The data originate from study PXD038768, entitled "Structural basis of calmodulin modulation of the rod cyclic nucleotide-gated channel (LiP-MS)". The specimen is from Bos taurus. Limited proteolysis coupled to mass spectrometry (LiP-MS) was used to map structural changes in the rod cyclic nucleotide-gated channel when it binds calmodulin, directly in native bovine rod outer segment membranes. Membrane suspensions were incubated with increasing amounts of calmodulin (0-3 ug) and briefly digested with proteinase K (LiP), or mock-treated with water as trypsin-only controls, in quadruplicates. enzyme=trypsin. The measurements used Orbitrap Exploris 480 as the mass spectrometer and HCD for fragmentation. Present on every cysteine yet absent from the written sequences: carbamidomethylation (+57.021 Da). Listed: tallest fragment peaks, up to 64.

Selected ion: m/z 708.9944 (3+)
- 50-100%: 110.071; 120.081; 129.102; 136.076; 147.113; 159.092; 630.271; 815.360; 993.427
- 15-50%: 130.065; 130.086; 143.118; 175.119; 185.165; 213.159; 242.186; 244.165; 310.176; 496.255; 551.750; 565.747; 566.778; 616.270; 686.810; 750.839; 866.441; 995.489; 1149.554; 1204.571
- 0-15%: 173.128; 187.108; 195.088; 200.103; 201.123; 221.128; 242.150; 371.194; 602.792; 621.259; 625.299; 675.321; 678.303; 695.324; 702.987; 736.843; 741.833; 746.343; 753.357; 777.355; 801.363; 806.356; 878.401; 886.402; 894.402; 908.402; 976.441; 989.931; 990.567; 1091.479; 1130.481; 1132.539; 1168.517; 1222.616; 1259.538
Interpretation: RENTEFTDHELQEWYK
Conf.: 99%
Alternatives: none
Bond coverage: 10 of 15 | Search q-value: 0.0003 | Source protein: Hippocalcin-like protein 1 (HPCAL1, P29105) | Residues: 17-32 | Species: Bos taurus | Measured neutral mass: 2123.961 Da | Order taken from the database: R1-F6
Matched peaks:
y1	147.113
y2	310.176
y3	496.255
y4	625.299
y5	753.357
y6	866.441
y7	995.489
y8	1132.539
y8(2+)	566.778
b6	777.355
b7	878.401
b8	993.427
b9	1130.481
b9(2+)	565.747
b10	1259.538
b10(2+)	630.271
b11(2+)	686.810
b12(2+)	750.839
b13(2+)	815.360
b14(2+)	908.402
b15(2+)	989.931
y1-H2O	129.102
y1-NH3	130.086
b10-H2O(2+)	621.259
b11-NH3(2+)	678.303
b12-H2O(2+)	741.833
b13-H2O(2+)	806.356
precursor-H2O(3+)	702.987
int LQ	242.150
int ELQ	371.194
immonium H	110.071
immonium F	120.081
immonium Y	136.076
immonium W	159.092